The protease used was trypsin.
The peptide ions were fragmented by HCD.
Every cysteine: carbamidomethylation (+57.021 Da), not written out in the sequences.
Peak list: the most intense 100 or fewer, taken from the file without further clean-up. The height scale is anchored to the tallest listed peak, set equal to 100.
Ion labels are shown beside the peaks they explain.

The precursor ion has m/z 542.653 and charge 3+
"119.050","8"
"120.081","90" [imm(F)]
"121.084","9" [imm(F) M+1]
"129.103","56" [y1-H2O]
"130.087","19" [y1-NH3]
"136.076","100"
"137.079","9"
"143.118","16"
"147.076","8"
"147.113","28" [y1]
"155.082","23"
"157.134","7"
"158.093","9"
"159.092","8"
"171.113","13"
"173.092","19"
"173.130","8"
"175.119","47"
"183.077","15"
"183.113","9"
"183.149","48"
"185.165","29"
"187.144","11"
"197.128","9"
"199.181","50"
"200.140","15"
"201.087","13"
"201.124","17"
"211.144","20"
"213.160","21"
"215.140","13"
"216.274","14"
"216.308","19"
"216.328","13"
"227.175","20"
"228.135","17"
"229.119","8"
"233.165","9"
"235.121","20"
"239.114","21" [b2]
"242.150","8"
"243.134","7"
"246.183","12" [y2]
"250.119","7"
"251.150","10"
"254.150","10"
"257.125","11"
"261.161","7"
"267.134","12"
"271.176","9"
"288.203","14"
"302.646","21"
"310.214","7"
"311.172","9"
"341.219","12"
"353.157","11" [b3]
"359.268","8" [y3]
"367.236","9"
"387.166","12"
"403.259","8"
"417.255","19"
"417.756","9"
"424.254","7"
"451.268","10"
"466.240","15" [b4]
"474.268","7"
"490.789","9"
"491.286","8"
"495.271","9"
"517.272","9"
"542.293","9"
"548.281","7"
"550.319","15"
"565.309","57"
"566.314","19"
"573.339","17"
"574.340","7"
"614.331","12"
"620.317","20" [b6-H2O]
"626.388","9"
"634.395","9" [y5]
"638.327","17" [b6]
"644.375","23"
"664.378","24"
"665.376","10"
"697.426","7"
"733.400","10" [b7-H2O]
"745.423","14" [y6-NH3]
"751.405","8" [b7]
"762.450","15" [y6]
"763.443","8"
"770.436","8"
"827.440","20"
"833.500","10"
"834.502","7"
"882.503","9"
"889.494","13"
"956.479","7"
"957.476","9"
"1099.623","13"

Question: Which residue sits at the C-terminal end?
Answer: Lysine, symbol K.

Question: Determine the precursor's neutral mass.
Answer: The m/z less the proton mass (1.00728), all multiplied by 3, is 1624.937 Da.

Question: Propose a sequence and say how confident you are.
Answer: THNLATLLQQFIVK, probability 99%